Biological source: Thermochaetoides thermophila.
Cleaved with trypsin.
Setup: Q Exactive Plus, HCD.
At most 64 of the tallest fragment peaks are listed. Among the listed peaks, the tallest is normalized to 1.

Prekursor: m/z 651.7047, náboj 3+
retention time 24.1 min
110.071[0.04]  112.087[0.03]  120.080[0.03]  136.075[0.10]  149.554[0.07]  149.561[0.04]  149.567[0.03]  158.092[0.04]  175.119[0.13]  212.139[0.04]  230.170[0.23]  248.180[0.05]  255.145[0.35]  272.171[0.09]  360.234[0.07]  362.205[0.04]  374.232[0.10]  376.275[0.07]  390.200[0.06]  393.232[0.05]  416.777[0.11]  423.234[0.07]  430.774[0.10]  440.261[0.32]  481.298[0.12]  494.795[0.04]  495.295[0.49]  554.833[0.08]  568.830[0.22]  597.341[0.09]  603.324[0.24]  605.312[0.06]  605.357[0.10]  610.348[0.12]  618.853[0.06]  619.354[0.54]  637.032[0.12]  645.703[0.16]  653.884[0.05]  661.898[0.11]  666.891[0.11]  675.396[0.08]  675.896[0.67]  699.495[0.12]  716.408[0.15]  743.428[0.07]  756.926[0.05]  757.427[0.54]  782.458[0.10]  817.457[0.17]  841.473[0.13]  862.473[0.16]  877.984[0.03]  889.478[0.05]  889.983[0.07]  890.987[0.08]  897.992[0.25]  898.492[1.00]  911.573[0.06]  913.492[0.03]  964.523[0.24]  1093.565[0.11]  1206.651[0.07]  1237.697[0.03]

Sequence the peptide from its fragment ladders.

The 3+ precursor at m/z 651.7047 corresponds to a neutral mass of 1952.092 Da.

Here is the y series, read from the C-terminus and starting from water plus a proton (19.018):
y1 175.119: +156.101 = R
y2 272.171: +97.052 = P
y4 440.261: +168.090 = maybe A + P; order not shown
y5 603.324: +163.063 = Y
y6 716.408: +113.084 = L/I
y7 817.457: +101.049 = T
y8 964.523: +147.066 = F
y9 1093.565: +129.042 = E
y10 1206.651: +113.086 = L/I
Final y -> MH+: 746.45 = maybe C(+57.02) + K(+229.16), after taking off the terminal +229.16; order not shown

With a proton (1.007) as the starting point, the b ladder from the N-terminus reads:
b1 390.200: +389.193 = C(+57.02) with the terminal +229.16
b? 1237.697: +847.497 = a gap, left open

Given the precursor mass, the b ion at 390.200 and the y ion at 1206.651 break bonds that are 357.26 apart: K(+229.16)

What the steps support is (+229.16)-C(+57.02)K(+229.16)LEFTLY[168.090 Da]PR; they leave the rest open. Leu and Ile weigh the same, so both are written L.

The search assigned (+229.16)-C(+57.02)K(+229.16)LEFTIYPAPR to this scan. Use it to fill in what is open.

168.090 = PA (calculated 168.090)
Total: 1952.096 Da calculated, 1952.092 Da from the precursor.

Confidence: 0.99
Fragment ions: 175.119 -> y1, 272.171 -> y2, 440.261 -> y4, 603.324 -> y5, 716.408 -> y6, 817.457 -> y7, 964.523 -> y8, 1093.565 -> y9, 1206.651 -> y10, 782.458 -> y11^2+, 390.200 -> b1, 374.232 -> b2^2+, 430.774 -> b3^2+, 495.295 -> b4^2+, 568.830 -> b5^2+, 1237.697 -> b6, 619.354 -> b6^2+, 675.896 -> b7^2+, 757.427 -> b8^2+, 841.473 -> b10^2+, 158.092 -> y1-17, 255.145 -> y2-17, 423.234 -> y4-17, 610.348 -> b6-18^2+, 666.891 -> b7-18^2+, 362.205 -> a1, 645.703 -> precursor-18^3+, 112.087 -> imm(R-17), 120.080 -> imm(F), 136.075 -> imm(Y), 230.170 -> tag ion